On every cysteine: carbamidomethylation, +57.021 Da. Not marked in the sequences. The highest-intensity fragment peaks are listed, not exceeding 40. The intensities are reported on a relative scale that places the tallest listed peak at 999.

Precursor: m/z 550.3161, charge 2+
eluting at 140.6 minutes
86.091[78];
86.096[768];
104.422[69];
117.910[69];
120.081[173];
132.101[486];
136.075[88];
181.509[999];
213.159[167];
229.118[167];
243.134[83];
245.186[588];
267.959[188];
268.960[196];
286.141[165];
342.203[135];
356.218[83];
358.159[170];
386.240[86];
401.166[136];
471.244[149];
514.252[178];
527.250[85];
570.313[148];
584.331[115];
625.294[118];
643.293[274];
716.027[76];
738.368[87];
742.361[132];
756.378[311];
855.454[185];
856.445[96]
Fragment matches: Imm-L/I at 86.096; y1 at 132.101; internal LV at 213.159; internal DL at 229.118; internal LE at 243.134; y2 at 245.186; b3 at 286.141; internal LDL at 342.203; internal LEL at 356.218; internal DLE at 358.159; b4 at 401.166; internal LDLE at 471.244; b5 at 514.252; b6-H2O at 625.294; b6 at 643.293; b7-H2O at 738.368; b7 at 756.378; b8 at 855.454
Possible sequences:
1. GDLDLELVLL 0.99
Modified residues: none; Molecular formula: C50H86N10O17; Calculated monoisotopic mass: 1098.6172 Da; Mass error: +0.4 ppm; Matched intensity: 62%; Backbone bonds with an ion: 7 of 9; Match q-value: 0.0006; From protein: Interleukin enhancer-binding factor 3 (ILF3, Q12906); Position in protein: 106-115; Taxon: Homo sapiens; Precursor neutral mass: 1098.618 Da; Residues whose order the peaks leave open: G1-L3

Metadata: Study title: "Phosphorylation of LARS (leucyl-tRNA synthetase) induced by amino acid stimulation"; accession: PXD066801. Organism of origin: Homo sapiens. Conditions of this sample: strain: HEK293T; material: cells; genotype: overexpression of FLAG-tagged LARS; extract: anti-FLAG affinity purification, in-gel digest of LARS band. Protease used: trypsin. Instrument for these spectra: Orbitrap Eclipse.